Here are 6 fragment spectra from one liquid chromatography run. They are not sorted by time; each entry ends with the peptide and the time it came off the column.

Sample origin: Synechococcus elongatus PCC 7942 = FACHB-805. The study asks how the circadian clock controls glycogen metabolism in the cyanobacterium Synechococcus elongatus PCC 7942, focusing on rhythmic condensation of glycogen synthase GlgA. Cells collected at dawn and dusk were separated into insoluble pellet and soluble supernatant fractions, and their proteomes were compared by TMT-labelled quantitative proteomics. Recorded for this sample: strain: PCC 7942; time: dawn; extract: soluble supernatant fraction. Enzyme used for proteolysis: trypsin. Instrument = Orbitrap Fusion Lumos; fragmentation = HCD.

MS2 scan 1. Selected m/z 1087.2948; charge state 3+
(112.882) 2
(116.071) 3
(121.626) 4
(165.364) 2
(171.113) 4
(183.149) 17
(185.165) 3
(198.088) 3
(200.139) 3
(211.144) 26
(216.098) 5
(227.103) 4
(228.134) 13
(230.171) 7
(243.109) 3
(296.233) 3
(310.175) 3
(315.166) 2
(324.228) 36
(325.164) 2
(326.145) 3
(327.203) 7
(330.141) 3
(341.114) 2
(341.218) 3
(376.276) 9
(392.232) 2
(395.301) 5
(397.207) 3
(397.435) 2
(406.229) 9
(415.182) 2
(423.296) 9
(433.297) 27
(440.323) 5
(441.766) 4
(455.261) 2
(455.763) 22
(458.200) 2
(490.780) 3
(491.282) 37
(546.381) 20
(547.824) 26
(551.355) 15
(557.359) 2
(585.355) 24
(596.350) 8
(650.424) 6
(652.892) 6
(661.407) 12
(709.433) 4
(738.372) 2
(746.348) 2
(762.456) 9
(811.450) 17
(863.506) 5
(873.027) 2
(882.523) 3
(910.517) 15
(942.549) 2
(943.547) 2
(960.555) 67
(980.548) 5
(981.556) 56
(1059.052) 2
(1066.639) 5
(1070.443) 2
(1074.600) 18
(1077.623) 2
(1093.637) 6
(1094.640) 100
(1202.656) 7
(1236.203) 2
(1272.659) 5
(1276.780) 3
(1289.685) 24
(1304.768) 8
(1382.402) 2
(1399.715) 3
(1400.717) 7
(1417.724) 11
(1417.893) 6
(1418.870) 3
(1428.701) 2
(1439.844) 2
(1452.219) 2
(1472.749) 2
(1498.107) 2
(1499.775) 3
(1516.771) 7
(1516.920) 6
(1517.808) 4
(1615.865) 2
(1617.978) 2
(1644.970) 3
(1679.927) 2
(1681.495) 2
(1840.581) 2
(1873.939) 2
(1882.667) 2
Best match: [TMT6plex]-LNQPEVAIPLLVQVVQSQNPTTDLGK[TMT6plex] (confidence 99%)
Annotation: 376.276: y1, 433.297: y2, 546.381: y3, 661.407: y4, 762.456: y5, 863.506: y6, 960.555: y7, 1074.600: y8, 1202.656: y9, 1289.685: y10, 585.355: b3, 811.450: b5, 910.517: b6, 981.556: b7, 1094.640: b8, 1304.768: b10, 1516.920: b12, 942.549: y7-18, 1272.659: y10-17, 1400.717: y11-17, 1077.623: b8-17, 557.359: a3, 882.523: a6, 1066.639: a8, 1276.780: a10, 171.113: int VA, 183.149: int IP-28, 198.088: int QS-18, 200.139: int VQ-28, 211.144: int IP, 216.098: int QS, 227.103: int PE, 228.134: int VQ, 243.109: int NQ, 315.166: int VQS, 324.228: int IPL, 327.203: int VQV, 330.141: int SQN, 341.218: int LVQ, 397.207: int PEVA, 415.182: int PTTD, 423.296: int PLLV, 455.261: int QVVQ, 458.200: int QSQN, 551.355: int PLLVQ, 650.424: int PLLVQV, 230.171: cleaved tag, 943.547: y7-18 13C
tR = 98.4 min

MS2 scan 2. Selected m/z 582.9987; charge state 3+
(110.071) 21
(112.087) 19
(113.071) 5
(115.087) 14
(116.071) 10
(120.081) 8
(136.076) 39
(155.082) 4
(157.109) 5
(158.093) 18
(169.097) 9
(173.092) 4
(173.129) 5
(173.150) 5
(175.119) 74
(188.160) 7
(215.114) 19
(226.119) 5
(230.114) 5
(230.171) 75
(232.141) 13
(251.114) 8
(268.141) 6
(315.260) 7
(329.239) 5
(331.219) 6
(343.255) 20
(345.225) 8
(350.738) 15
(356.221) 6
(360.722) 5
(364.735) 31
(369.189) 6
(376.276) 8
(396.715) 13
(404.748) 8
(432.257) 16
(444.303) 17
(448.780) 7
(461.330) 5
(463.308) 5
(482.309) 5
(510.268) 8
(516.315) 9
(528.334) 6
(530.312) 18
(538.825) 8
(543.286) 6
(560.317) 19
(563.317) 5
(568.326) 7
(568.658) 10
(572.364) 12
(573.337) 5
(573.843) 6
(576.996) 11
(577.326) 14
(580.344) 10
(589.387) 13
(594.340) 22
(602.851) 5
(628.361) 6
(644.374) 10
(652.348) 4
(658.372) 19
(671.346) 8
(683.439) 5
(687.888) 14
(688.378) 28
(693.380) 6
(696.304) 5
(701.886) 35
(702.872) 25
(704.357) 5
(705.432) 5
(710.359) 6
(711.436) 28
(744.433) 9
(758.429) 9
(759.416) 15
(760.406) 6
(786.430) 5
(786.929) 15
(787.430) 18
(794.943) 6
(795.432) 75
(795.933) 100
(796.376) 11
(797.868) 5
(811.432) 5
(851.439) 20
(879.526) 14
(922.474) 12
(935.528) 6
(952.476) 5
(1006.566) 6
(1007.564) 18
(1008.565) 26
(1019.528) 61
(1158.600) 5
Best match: [TMT6plex]-LTQRPAYQQSIGR (confidence 99%)
Annotation: 175.119: y1, 232.141: y2, 345.225: y3, 432.257: y4, 560.317: y5, 688.378: y6, 851.439: y7, 922.474: y8, 1019.528: y9, 510.268: y9^2+, 652.348: y11^2+, 702.872: y12^2+, 343.255: b1, 444.303: b2, 572.364: b3, 364.735: b4^2+, 448.780: b6^2+, 530.312: b7^2+, 594.340: b8^2+, 658.372: b9^2+, 701.886: b10^2+, 758.429: b11^2+, 157.109: y1-18, 158.093: y1-17, 215.114: y2-17, 543.286: y5-17, 671.346: y6-17, 1158.600: y10-17, 711.436: b4-17, 356.221: b4-17^2+, 404.748: b5-17^2+, 879.526: b6-17, 693.380: b10-17^2+, 315.260: a1, 576.996: precursor-18^3+, 577.326: precursor-17^3+, 169.097: int PA, 230.114: int TQ, 112.087: immonium R-17, 136.076: immonium Y, 230.171: cleaved tag
tR = 58.1 min

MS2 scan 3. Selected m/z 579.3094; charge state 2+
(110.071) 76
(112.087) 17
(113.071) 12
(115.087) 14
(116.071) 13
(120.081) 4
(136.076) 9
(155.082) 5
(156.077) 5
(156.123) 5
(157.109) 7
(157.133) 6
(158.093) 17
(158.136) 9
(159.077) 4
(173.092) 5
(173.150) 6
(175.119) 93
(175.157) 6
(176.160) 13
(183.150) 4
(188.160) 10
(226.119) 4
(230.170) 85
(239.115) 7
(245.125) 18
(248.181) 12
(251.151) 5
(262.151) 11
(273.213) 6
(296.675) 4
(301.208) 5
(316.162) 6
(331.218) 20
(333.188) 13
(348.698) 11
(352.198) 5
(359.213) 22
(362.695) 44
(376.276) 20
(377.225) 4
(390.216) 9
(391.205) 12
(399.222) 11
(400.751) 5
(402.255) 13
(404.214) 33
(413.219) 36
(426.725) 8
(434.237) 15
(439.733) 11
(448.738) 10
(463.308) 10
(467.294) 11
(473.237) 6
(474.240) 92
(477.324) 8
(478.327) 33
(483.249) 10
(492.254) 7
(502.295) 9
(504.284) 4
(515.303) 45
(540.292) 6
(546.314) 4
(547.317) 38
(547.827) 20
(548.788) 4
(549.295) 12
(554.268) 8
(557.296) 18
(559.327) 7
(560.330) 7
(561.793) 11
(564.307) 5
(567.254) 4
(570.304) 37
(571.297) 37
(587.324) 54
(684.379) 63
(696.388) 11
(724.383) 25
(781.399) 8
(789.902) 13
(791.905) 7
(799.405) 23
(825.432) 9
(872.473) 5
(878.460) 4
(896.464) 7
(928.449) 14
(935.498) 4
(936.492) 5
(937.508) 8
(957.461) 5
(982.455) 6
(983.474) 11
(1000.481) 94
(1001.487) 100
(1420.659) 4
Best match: [TMT6plex]-EDLHTASR (confidence 99%)
Annotation: 175.119: y1, 262.151: y2, 333.188: y3, 434.237: y4, 571.297: y5, 684.379: y6, 799.405: y7, 359.213: b1, 474.240: b2, 587.324: b3, 724.383: b4, 362.695: b4^2+, 825.432: b5, 413.219: b5^2+, 896.464: b6, 448.738: b6^2+, 492.254: b7^2+, 157.109: y1-18, 158.093: y1-17, 245.125: y2-17, 316.162: y3-17, 554.268: y5-17, 781.399: y7-18, 391.205: y7-18^2+, 404.214: b5-18^2+, 878.460: b6-18, 439.733: b6-18^2+, 483.249: b7-18^2+, 331.218: a1, 559.327: a3, 696.388: a4, 570.304: precursor-18^2+, 155.082: int TA-18, 159.077: int AS, 173.092: int TA, 239.115: int HT, 251.151: int LH, 352.198: int LHT, 110.071: immonium H, 112.087: immonium R-17, 230.170: cleaved tag
tR = 51.2 min

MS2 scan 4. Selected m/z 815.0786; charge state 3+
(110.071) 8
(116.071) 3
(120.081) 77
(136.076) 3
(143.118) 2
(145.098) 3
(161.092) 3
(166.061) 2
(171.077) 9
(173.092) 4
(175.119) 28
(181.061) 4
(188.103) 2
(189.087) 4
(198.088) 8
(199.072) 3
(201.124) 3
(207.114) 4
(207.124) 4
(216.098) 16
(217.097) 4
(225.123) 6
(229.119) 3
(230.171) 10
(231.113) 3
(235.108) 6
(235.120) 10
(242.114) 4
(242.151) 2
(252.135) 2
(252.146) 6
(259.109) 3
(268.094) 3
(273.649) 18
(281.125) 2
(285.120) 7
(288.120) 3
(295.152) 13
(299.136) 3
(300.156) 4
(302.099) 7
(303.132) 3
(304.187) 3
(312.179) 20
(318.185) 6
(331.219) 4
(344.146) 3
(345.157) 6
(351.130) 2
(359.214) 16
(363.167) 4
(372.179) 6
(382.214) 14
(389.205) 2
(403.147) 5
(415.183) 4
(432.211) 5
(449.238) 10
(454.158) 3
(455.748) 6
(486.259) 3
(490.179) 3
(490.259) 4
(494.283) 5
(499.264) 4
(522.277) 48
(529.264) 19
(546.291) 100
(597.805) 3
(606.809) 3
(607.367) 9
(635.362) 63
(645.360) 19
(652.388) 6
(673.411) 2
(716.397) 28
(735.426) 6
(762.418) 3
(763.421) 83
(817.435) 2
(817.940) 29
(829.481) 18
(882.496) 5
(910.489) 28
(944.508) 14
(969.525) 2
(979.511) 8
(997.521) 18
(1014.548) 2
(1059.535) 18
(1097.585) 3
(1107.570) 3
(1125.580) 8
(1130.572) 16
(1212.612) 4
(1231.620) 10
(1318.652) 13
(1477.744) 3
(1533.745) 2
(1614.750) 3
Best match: [TMT6plex]-EYIQFSQSTADDLAVPHHR (confidence 99%)
Annotation: 175.119: y1, 312.179: y2, 449.238: y3, 225.123: y3^2+, 546.291: y4, 273.649: y4^2+, 645.360: y5, 716.397: y6, 829.481: y7, 944.508: y8, 1059.535: y9, 1130.572: y10, 1231.620: y11, 1318.652: y12, 1533.745: y14, 359.214: b1, 522.277: b2, 635.362: b3, 763.421: b4, 910.489: b5, 997.521: b6, 1125.580: b7, 1212.612: b8, 1614.750: b12, 295.152: y2-17, 432.211: y3-17, 529.264: y4-17, 979.511: b6-18, 1107.570: b7-18, 331.219: a1, 494.283: a2, 607.367: a3, 735.426: a4, 882.496: a5, 969.525: a6, 1097.585: a7, 145.098: int TA-28, 161.092: int ST-28, 171.077: int ST-18, 173.092: int TA, 188.103: int SQ-28, 189.087: int ST, 198.088: int SQ-18, 201.124: int DL-28, 207.114: int FS-28, 207.124: int PH-28, 216.098: int SQ, 217.097: int FS-18, 229.119: int DL, 235.108: int FS, 235.120: int PH, 242.151: int IQ, 285.120: int SQS-18, 288.120: int TAD, 300.156: int DLA, 302.099: int ADD, 303.132: int SQS, 344.146: int DDL, 345.157: int QFS-18, 363.167: int QFS, 372.179: int PHH, 403.147: int TADD, 415.183: int ADDL, 110.071: immonium H, 120.081: immonium F, 136.076: immonium Y, 230.171: cleaved tag
tR = 69.4 min

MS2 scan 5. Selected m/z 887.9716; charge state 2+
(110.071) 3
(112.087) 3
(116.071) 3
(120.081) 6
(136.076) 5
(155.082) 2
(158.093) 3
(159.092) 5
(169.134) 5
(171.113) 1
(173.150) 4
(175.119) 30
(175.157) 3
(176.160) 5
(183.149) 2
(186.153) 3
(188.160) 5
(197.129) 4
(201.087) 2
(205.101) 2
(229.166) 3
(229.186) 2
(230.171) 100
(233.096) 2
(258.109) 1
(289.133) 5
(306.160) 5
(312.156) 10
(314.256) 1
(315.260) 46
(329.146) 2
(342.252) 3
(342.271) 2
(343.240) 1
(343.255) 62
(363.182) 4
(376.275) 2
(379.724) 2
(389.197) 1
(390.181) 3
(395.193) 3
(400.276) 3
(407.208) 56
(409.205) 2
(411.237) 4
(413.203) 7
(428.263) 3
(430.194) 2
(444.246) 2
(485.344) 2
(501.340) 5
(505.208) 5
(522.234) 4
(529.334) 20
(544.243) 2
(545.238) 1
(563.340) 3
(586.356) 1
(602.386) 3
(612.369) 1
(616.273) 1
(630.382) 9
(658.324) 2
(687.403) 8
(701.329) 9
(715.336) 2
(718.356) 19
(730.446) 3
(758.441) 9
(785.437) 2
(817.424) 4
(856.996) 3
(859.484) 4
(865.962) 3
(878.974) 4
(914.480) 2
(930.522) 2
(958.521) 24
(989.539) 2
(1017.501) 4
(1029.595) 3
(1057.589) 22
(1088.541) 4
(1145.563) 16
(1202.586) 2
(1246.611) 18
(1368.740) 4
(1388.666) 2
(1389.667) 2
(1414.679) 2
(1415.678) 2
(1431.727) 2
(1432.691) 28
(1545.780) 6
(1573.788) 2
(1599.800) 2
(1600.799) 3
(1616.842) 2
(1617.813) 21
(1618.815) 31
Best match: [TMT6plex]-IWTGAEAVPVDTMR (confidence 99%)
Annotation: 175.119: y1, 306.160: y2, 407.208: y3, 522.234: y4, 718.356: y6, 817.424: y7, 1017.501: y9, 1088.541: y10, 1145.563: y11, 1246.611: y12, 1432.691: y13, 343.255: b1, 529.334: b2, 630.382: b3, 687.403: b4, 758.441: b5, 958.521: b7, 1057.589: b8, 1368.740: b11, 158.093: y1-17, 289.133: y2-17, 389.197: y3-18, 390.181: y3-17, 505.208: y4-17, 701.329: y6-17, 1414.679: y13-18, 612.369: b3-18, 315.260: a1, 501.340: a2, 602.386: a3, 730.446: a5, 930.522: a7, 1029.595: a8, 878.974: precursor-18^2+, 169.134: int VP-28, 171.113: int AV, 197.129: int VP, 201.087: int AE, 205.101: int TM-28, 233.096: int TM, 258.109: int GAE, 312.156: int PVD, 329.146: int GAEA, 413.203: int PVDT, 544.243: int PVDTM, 112.087: immonium R-17, 159.092: immonium W, 230.171: cleaved tag, 1415.678: y13-18 13C
tR = 77.0 min

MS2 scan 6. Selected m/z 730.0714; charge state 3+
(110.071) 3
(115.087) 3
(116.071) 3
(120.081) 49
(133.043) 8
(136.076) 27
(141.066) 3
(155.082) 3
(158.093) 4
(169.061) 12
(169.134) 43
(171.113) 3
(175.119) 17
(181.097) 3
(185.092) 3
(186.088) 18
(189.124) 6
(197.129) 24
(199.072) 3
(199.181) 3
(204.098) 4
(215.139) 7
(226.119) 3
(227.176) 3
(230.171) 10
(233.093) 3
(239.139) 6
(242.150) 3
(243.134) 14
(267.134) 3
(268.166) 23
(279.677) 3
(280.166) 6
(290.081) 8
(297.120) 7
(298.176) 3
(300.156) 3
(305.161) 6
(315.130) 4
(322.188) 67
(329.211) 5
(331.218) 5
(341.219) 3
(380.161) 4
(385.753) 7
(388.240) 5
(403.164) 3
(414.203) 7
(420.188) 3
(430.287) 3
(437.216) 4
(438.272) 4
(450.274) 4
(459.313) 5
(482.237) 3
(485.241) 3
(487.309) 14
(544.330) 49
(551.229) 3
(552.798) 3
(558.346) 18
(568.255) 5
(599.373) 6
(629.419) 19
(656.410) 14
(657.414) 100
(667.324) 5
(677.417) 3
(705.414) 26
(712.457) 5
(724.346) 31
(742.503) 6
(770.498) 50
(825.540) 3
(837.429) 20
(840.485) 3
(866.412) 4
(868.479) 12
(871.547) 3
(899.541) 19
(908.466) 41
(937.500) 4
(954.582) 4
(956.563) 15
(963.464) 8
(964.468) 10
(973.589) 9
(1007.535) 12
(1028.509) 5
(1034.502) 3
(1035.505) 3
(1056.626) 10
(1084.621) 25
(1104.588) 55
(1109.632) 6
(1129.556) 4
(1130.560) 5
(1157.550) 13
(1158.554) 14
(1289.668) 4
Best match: [TMT6plex]-TGVGLLEGQPVALGVMDFR (confidence 99%)
Annotation: 175.119: y1, 322.188: y2, 437.216: y3, 568.255: y4, 667.324: y5, 724.346: y6, 837.429: y7, 908.466: y8, 1007.535: y9, 1104.588: y10, 552.798: y10^2+, 1289.668: y12, 331.218: b1, 388.240: b2, 487.309: b3, 544.330: b4, 657.414: b5, 770.498: b6, 899.541: b7, 956.563: b8, 1084.621: b9, 158.093: y1-17, 305.161: y2-17, 420.188: y3-17, 551.229: y4-17, 459.313: a3, 629.419: a5, 742.503: a6, 871.547: a7, 1056.626: a9, 169.134: int PV-28, 171.113: int GL, 186.088: int GQ, 197.129: int PV, 199.181: int LL-28, 215.139: int LE-28, 226.119: int QP, 227.176: int LL, 242.150: int ALG, 243.134: int LE, 268.166: int PVA, 297.120: int EGQ-18, 300.156: int LEG, 315.130: int EGQ, 341.219: int VALG, 403.164: int GVMD, 438.272: int PVALG, 120.081: immonium F, 230.171: cleaved tag
tR = 90.5 min